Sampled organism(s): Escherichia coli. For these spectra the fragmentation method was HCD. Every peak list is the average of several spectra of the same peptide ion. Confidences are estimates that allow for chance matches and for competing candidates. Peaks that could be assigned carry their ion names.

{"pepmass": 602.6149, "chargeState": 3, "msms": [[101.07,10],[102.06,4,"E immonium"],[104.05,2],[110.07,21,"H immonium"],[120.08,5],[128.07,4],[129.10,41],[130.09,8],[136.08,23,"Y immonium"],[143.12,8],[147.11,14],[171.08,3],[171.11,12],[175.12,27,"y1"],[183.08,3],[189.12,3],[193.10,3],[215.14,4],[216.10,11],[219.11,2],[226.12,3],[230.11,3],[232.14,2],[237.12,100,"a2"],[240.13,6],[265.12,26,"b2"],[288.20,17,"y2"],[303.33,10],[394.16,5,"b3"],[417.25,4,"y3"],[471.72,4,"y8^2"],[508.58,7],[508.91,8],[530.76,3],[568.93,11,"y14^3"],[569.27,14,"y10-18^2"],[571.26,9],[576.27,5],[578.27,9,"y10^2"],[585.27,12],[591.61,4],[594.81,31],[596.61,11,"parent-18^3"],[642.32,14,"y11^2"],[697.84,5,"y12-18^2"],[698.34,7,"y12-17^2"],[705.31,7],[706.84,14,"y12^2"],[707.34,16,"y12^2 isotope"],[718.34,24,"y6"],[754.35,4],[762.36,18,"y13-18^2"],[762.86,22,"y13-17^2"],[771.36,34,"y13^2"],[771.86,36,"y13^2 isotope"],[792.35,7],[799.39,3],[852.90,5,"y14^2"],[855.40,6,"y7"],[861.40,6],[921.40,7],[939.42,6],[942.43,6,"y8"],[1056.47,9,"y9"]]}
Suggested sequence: TYEEKVNSHN(deam)GEELR
Estimated probability: 0.99
Chemical formula: C75H116N22O30
Theoretical neutral mass: 1804.8228 Da
Matched intensity: 64%
Source protein: Phosphoribosylformylglycinamidine synthase (purL, P15254)